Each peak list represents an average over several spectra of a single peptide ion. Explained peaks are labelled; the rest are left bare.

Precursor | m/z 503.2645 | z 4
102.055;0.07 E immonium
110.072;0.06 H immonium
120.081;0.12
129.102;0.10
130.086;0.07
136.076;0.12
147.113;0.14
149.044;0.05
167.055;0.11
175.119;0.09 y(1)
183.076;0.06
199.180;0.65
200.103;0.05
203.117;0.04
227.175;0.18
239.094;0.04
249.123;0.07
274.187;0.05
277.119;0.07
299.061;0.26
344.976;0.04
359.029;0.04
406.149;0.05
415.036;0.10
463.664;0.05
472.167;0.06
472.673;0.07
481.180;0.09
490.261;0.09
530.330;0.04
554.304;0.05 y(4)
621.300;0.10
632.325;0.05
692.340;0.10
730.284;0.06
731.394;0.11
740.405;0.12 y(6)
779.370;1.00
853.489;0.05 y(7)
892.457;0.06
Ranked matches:
1) ASLARAQSDADALSVHLER (prob. 0.60)

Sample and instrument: Origin (species): Escherichia coli. The experiment used HCD for fragmentation.